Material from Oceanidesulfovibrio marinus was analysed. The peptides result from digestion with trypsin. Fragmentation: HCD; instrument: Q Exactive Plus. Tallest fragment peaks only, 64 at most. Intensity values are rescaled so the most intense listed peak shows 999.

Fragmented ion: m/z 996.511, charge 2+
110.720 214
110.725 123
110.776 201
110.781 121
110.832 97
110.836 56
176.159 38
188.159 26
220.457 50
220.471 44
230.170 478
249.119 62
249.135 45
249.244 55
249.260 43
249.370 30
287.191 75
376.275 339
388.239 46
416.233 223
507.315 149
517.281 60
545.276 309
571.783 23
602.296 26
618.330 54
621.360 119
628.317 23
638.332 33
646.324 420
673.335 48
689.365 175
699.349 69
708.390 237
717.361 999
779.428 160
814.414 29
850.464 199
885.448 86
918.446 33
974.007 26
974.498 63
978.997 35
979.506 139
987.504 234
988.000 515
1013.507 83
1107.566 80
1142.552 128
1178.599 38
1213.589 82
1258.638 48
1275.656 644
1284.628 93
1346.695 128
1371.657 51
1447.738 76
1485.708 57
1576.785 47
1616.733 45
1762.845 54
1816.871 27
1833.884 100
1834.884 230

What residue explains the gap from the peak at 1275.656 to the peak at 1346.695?
Spacing 71.039 -> alanine (A), residue mass 71.037.

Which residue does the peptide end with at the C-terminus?
Lysine [K].

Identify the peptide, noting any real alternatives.
#1 [TMT6plex]-GEETAPAQEAASNMK[TMT6plex] [99%]

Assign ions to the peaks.
cleaved tag = 230.170 | b(1) = 287.191 | y(1) = 376.275 | a(2) = 388.239 | b(2) = 416.233 | y(2) = 507.315 | a(3) = 517.281 | b(3) = 545.276 | a(4) = 618.330 | y(3) = 621.360 | b(4)-H2O = 628.317 | y(10)²⁺ = 638.332 | b(4) = 646.324 | a(5) = 689.365 | b(5)-H2O = 699.349 | y(4) = 708.390 | b(5) = 717.361 | y(5) = 779.428 | b(6) = 814.414 | y(6) = 850.464 | b(7) = 885.448 | y(7) = 979.506 | p-H2O²⁺ = 987.504 | p-NH3²⁺ = 988.000 | b(8) = 1013.507 | y(8) = 1107.566 | b(9) = 1142.552 | y(9) = 1178.599 | b(10) = 1213.589 | y(10)-NH3 = 1258.638 | y(10) = 1275.656 | b(11) = 1284.628 | y(11) = 1346.695 | b(12) = 1371.657 | y(12) = 1447.738 | b(13) = 1485.708 | y(13) = 1576.785 | b(14) = 1616.733

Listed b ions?
b1, b2, b3, b4, b5, b6, b7, b8, b9, b10, b11, b12, b13 and b14.

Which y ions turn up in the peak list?
y1, y2, y3, y4, y5, y6, y7, y8, y9, y10, y11, y12 and y13.

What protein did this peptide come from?
Ferrous iron transporter FeoA-like domain-containing protein (DQK91_19650, A0A6P1ZBR8), residues 138 to 152; it is shared, with other genes numbering 1.

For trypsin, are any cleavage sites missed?
Zero.